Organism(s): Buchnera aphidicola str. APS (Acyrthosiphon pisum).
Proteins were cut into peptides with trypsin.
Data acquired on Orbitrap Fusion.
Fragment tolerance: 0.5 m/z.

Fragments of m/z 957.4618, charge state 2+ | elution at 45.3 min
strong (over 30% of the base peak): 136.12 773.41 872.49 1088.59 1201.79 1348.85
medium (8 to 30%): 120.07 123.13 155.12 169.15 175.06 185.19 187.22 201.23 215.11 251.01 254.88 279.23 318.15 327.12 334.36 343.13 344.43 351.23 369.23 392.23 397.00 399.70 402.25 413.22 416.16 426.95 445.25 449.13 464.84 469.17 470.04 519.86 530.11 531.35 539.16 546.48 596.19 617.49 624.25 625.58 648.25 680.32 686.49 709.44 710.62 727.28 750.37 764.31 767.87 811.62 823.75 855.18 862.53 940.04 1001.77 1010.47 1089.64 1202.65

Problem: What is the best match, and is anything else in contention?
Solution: VDYSTFLSEVNQDQIR, probability 99%

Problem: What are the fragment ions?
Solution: imm. F = 120.07, imm. Y = 136.12, y1 = 175.06, a2 = 187.22, b2 = 215.11, y3 = 416.16, y4 = 531.35, y6 = 773.41, y7 = 872.49, y9 = 1088.59, y9 iso1 = 1089.64, y10 = 1201.79, y10 iso1 = 1202.65, y11 = 1348.85

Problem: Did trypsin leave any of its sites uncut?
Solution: There are none.

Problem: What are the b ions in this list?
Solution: b2.